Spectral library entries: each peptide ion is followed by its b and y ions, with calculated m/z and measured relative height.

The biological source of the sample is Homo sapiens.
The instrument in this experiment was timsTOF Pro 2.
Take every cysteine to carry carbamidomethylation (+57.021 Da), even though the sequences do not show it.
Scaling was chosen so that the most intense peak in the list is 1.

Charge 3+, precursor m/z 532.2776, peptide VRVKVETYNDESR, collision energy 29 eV
256.18;0.07 = b2, 262.15;0.32 = y2, 291.71;0.47 = b5^2+, 355.25;0.32 = b3, 356.23;0.33 = b6^2+, 391.19;0.26 = y3,
406.75;0.48 = b7^2+, 483.34;0.48 = b4, 488.28;0.19 = b8^2+, 506.22;0.56 = y4, 507.21;0.31 = y8^2+, 545.31;0.31 = b9^2+,
582.41;0.24 = b5, 602.82;0.27 = b10^2+, 620.26;1.00 = y5, 667.34;0.23 = b11^2+, 711.45;0.30 = b6, 783.33;0.41 = y6,
812.50;0.21 = b7, 884.37;0.49 = y7, 975.56;0.06 = b8, 1013.42;0.24 = y8, 1112.49;0.13 = y9

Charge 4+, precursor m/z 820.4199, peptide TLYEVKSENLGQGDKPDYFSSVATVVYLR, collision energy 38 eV
226.14;0.16 = y3^2+, 378.20;0.23 = b3, 451.27;0.19 = y3, 507.24;0.27 = b4, 532.77;0.34 = b9^2+, 550.33;0.95 = y4,
589.31;0.32 = b10^2+, 606.31;0.35 = b5, 649.40;0.51 = y5, 681.85;0.30 = b12^2+, 734.41;0.19 = b6, 750.45;0.73 = y6,
767.87;0.20 = b14^2+, 821.44;0.19 = b7, 821.49;1.00 = y7, 872.97;0.37 = y15^2+, 920.56;0.20 = y8, 937.96;0.27 = b17^2+,
950.48;0.28 = b8, 958.99;0.22 = y17^2+, 1007.59;0.13 = y9, 1019.49;0.15 = b18^2+, 1051.53;0.19 = y19^2+, 1064.53;0.26 = b9,
1093.03;0.35 = b19^2+, 1094.62;0.26 = y10, 1108.07;0.26 = y20^2+, 1136.54;0.44 = b20^2+, 1177.61;0.21 = b10, 1180.06;0.28 = b21^2+,
1229.59;0.31 = b22^2+, 1229.62;0.10 = y22^2+, 1241.69;0.11 = y11, 1362.69;0.04 = b12, 1534.74;0.21 = b14, 1616.83;0.17 = y14

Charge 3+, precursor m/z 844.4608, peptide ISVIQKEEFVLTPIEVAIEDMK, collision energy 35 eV
278.15;0.06 = y2, 300.19;0.14 = b3, 393.18;0.14 = y3, 399.74;0.09 = b7^2+, 413.28;0.12 = b4, 464.26;0.09 = b8^2+,
467.73;0.12 = y8^2+, 522.22;0.09 = y4, 524.27;0.12 = y9^2+, 537.80;0.17 = b9^2+, 541.33;0.19 = b5, 572.80;1.00 = y10^2+,
587.33;0.59 = b10^2+, 623.32;0.67 = y11^2+, 635.31;0.10 = y5, 643.87;0.30 = b11^2+, 669.43;0.07 = b6, 694.40;0.52 = b12^2+,
706.34;0.23 = y6, 729.40;0.08 = y13^2+, 742.92;0.02 = b13^2+, 798.47;0.08 = b7, 799.46;0.11 = b14^2+, 805.41;0.27 = y7,
863.98;0.06 = b15^2+, 867.46;0.11 = y15^2+, 913.52;0.03 = b16^2+, 927.51;0.09 = b8, 934.46;0.26 = y8, 949.04;0.14 = b17^2+,
1005.58;0.06 = b18^2+, 1047.54;0.07 = y9, 1060.05;0.08 = y18^2+, 1074.58;0.37 = b9, 1116.60;0.05 = y19^2+, 1127.61;0.01 = b20^2+,
1144.59;0.62 = y10, 1166.13;0.07 = y20^2+, 1173.65;0.26 = b10, 1209.65;0.07 = y21^2+, 1245.64;0.14 = y11, 1286.74;0.13 = b11,
1358.72;0.07 = y12, 1387.78;0.08 = b12, 1597.92;0.07 = b14

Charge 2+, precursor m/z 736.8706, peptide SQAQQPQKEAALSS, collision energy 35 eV
415.19;0.90 = b4, 448.24;0.44 = y5, 768.36;0.71 = b7, 930.49;0.86 = y9, 1096.54;1.00 = b10, 1167.58;0.57 = b11